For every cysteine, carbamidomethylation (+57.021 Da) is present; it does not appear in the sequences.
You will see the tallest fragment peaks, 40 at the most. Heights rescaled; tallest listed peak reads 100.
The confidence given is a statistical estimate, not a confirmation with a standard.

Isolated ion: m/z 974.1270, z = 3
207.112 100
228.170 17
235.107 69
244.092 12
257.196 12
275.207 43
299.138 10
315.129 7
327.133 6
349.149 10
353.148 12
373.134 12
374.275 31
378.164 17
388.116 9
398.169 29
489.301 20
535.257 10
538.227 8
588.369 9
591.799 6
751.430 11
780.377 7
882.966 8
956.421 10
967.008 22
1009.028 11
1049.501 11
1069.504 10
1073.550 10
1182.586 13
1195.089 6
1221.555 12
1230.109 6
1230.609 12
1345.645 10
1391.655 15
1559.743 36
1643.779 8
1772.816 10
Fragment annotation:
207.11	a2
235.11	b2
275.21	y2
374.28	y3
398.17	b3
967.01	y17++
489.30	y4
378.16	int. YVD
228.17	int. VK
244.09	int. NE
373.13	int. NEE
257.20	y2-H2O
751.43	y6
349.15	int. YAN
299.14	int. YY-CO
588.37	y5
882.97	y15++
315.13	int. ANE
327.13	int. YY
ID: AYYANEEM[Oxidation]PAGLGDRCELLYVDVKK [90%]
Mods: oxidation on M8; Elemental formula: C128H198N32O42S2; Theoretical neutral mass: 2919.3783 Da; Matched intensity: 66%; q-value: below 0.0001; Protein match: Uncharacterized protein (Fjoh_0411, A5FMX9)

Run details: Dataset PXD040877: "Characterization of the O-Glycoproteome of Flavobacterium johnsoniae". Sample organism: Flavobacterium johnsoniae UW101. Experimental condition: strain: UW101; material: soluble fraction; extract: SDS-PAGE gel bands, trypsin digest. Digestion of the proteins employed trypsin. Spectra were acquired on Orbitrap Fusion Lumos.